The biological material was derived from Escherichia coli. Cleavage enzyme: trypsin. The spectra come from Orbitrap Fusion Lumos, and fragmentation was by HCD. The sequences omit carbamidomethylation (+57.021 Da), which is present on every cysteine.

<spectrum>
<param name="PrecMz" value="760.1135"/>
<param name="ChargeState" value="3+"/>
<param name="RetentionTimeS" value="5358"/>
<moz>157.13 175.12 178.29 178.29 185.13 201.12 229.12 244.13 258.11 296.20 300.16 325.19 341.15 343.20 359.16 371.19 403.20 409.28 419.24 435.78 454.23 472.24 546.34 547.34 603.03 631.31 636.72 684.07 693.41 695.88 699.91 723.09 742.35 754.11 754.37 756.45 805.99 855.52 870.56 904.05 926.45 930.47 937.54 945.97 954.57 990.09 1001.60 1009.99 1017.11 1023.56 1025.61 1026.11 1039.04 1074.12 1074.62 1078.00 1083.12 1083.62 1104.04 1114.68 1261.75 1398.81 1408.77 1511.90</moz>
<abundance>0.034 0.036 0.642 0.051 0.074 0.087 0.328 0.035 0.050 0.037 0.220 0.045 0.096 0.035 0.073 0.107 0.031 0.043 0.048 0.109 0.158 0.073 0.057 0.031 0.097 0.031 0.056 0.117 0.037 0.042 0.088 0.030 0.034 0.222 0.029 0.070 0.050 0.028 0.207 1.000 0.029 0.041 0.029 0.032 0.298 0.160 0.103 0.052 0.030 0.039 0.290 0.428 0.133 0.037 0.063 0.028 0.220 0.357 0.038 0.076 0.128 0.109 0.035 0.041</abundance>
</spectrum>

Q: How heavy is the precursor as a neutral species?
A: Neutral mass = 3 × (m/z − 1.00728) = 2277.319 Da.

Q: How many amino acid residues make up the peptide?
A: It has 20 residues.

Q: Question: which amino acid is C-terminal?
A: R = arginine.

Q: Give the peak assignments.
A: 175.12: y1; 419.24: y3; 547.34: y4; 870.56: y7; 435.78: y7²⁺; 1001.60: y8; 1114.68: y9; 1261.75: y10; 1398.81: y11; 699.91: y11²⁺; 1511.90: y12; 756.45: y12²⁺; 805.99: y13²⁺; 855.52: y14²⁺; 904.05: y15²⁺; 954.57: y16²⁺; 990.09: y17²⁺; 1025.61: y18²⁺; 684.07: y18³⁺; 1083.12: y19²⁺; 229.12: b2; 300.16: b3; 371.19: b4; 472.24: b5; 1408.77: b13; 1074.12: y19-H2O²⁺; 1074.62: y19-NH3²⁺; 454.23: b5-H2O; 695.88: b13-H2O²⁺; 201.12: a2; 343.20: a4; 754.11: prec-H2O³⁺; 244.13: int. AAT; 258.11: int. DAA; 296.20: int. PVV; 359.16: int. DAAT; 409.28: int. PVVL; 546.34: int. PVVLH; 693.41: int. PVVLHF; 1026.11: y18²⁺ M+1; 1083.62: y19²⁺ M+1

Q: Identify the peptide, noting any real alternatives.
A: IDAATPVVLHFLMPLIKPFR [99%]